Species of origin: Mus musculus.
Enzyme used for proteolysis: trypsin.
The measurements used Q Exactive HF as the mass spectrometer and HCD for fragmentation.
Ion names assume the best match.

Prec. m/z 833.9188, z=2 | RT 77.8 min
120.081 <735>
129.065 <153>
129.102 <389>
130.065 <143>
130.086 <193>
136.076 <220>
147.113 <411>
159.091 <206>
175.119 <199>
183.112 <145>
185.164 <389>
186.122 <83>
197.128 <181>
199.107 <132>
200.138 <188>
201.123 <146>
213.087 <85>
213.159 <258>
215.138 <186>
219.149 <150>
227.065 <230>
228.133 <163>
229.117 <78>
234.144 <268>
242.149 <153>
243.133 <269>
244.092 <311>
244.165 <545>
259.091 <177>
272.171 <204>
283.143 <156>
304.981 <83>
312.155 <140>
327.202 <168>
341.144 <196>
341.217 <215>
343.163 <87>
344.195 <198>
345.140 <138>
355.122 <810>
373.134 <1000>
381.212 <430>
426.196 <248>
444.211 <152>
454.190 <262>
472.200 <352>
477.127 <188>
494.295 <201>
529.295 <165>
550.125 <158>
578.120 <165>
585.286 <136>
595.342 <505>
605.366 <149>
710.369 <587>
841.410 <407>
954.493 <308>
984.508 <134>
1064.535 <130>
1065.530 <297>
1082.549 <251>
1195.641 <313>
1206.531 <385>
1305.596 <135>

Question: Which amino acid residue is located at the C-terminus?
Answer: The residue is lysine (K).

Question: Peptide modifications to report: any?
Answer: Yes. Mods: deamidation on N9.

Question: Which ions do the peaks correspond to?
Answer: 147.113 y1 +K, 234.144 y2 +S, 381.212 y3 +F, 494.295 y4 +I, 595.342 y5 +T, 710.369 y6 +N[Deamidated], 841.410 y7 +M, 954.493 y8 +L, 1082.549 y9 +Q, 1195.641 y10 +I, 373.134 b3 +EDQ, 472.200 b4 +V, 585.286 b5 +I, 129.102 y1-H2O, 130.086 y1-NH3, 1064.535 y9-H2O, 1065.530 y9-NH3, 227.065 b2-H2O, 355.122 b3-H2O, 454.190 b4-H2O, 345.140 a3, 185.164 internal-VI-CO, 197.128 internal-TI-H2O, 200.138 internal-QV-CO, 213.159 internal-VI, 215.138 internal-TI, 228.133 internal-QV, 242.149 internal-IQ, 244.092 internal-DQ, 341.217 internal-QVI, 343.163 internal-DQV, 120.081 imm(F)

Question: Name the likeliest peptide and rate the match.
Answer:
* EDQVIQLMN[Deamidated]TIFSK (0.99)